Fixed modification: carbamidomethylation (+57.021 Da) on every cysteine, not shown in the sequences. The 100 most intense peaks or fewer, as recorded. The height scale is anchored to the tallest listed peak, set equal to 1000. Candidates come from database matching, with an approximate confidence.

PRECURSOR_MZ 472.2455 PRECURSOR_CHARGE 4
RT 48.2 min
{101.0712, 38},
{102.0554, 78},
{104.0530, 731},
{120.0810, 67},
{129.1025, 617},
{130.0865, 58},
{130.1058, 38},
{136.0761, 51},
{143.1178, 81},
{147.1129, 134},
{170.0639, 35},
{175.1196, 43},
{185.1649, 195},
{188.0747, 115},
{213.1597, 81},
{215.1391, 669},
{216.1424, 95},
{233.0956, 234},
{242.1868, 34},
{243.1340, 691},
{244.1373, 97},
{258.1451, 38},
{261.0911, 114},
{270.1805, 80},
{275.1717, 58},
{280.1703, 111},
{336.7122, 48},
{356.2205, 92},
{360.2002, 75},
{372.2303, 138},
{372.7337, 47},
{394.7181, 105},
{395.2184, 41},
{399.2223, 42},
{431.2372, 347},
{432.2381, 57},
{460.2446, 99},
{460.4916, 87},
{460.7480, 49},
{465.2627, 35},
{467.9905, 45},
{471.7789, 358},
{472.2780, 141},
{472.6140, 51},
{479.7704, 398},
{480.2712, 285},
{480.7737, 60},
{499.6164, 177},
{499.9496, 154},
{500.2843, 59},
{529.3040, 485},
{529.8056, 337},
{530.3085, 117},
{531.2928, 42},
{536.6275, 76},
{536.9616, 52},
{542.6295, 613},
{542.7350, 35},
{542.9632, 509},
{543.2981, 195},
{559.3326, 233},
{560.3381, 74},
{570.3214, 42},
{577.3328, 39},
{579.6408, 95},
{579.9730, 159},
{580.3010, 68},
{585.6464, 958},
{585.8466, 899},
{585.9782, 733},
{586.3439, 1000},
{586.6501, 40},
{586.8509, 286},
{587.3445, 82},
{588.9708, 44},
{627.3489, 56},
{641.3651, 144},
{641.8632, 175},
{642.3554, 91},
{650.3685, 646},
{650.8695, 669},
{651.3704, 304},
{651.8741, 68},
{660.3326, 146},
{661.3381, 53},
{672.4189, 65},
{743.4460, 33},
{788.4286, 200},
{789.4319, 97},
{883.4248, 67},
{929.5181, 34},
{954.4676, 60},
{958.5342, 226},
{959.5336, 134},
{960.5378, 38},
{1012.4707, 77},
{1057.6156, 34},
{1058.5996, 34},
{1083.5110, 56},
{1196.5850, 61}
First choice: MEESRPGAVADALKAANR, 99%
PTMs: none | Elemental formula: C77H132N26O27S | Precursor mass error: +2.8 ppm | Bond coverage: 11 of 17 | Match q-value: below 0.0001 | Precursor neutral mass: 1884.953 Da | Order not fixed by the main ion series: S4-R5, P6-V9, A10-D11, A16-N17
Explained peaks: y1+ = 175.1196, y3+ = 360.2002, y4+ = 431.2372, y5+ = 559.3326, y5++ = 280.1703, y6+ = 672.4189, y6++ = 336.7122, y7++ = 372.2303, y9+ = 929.5181, y9++ = 465.2627, y13++ = 627.3489, y15+++ = 499.6164, y16+++ = 542.6295, y17+++ = 585.6464, b2+ = 261.0911, a2+ = 233.0956, prec-NH3++++ = 467.9905, Imm-E = 102.0554, Imm-M = 104.0530, y7++ M+1 = 372.7337, y4+ M+1 = 432.2381, y15+++ M+1 = 499.9496, y15+++ M+2 = 500.2843, y16+++ M+1 = 542.9632, y16+++ M+2 = 543.2981, y5+ M+1 = 560.3381, y17+++ M+1 = 585.9782

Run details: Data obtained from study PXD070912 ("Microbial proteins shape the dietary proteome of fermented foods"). The sample: material: tempeh; extract: SDS lysate, S-Trap tryptic peptides. Proteins were subjected to digestion with trypsin. Acquisition details: instrument Orbitrap Exploris 480, fragmentation HCD.